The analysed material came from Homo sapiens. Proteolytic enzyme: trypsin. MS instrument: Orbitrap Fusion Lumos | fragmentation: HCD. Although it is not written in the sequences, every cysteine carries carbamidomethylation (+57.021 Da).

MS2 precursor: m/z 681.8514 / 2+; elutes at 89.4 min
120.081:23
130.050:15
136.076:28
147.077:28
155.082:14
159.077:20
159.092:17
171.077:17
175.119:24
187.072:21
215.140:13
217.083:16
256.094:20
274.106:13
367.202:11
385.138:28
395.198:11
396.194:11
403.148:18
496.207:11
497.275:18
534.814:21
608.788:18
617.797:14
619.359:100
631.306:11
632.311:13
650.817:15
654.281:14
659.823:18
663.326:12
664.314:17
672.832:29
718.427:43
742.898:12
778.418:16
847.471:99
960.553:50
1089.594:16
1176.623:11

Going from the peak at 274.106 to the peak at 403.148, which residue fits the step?
Difference 129.042, in line with glutamate (E) (residue mass 129.043).

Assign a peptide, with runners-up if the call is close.
  N(+0.98)ASEIEVPFVTR	0.98

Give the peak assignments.
imm F (120.081) | a2 (159.077) | y1 (175.119) | b2 (187.072) | internal-SE (217.083) | b3-18 (256.094) | b3 (274.106) | b4-18 (385.138) | b4 (403.148) | y5 (619.359) | y6 (718.427) | y7 (847.471) | y8 (960.553) | y9 (1089.594) | y10 (1176.623)

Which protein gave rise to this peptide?
Glia-derived nexin (SERPINE2, P07093), residues 118 to 129.